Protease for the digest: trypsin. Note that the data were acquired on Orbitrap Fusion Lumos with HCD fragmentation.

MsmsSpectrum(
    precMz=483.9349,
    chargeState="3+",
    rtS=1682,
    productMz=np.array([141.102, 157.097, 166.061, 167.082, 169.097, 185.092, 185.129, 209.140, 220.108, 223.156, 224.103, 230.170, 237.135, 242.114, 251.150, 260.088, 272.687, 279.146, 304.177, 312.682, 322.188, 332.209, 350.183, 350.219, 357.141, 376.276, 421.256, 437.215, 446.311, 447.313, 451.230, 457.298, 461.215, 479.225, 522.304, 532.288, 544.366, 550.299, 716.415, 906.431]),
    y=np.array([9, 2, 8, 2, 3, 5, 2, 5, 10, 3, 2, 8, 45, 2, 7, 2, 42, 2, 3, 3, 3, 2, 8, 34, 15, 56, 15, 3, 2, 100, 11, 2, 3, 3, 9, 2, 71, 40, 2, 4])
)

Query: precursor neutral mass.
1448.783 Da, i.e. (m/z − 1.00728) × 3.

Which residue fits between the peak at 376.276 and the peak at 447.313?
The observed gap, 71.037, agrees with the residue mass of alanine (A), 71.037.

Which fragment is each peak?
m/z 376.276: y1
m/z 447.313: y2
m/z 544.366: y3
m/z 272.687: y3++
m/z 716.415: y5
m/z 237.135: b2
m/z 350.219: b3
m/z 421.256: b4
m/z 550.299: b5
m/z 906.431: b9
m/z 332.209: b3-H2O
m/z 532.288: b5-H2O
m/z 209.140: a2
m/z 522.304: a5
m/z 141.102: internal PA-CO
m/z 157.097: internal PS-CO
m/z 167.082: internal PS-H2O
m/z 169.097: internal PA
m/z 185.092: internal PS
m/z 185.129: internal LA
m/z 223.156: internal HL-CO
m/z 224.103: internal PSG-H2O
m/z 242.114: internal PSG
m/z 251.150: internal HL
m/z 260.088: internal SGD
m/z 322.188: internal HLA
m/z 357.141: internal PSGD
m/z 451.230: internal HLAE
m/z 230.170: intact tag

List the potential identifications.
VHLAEPSGDPAK[TMT6plex] (99%)

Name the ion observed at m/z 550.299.
For m/z 550.299, the assignment is b5: the first 5 residues (VHLAE), charge 1+.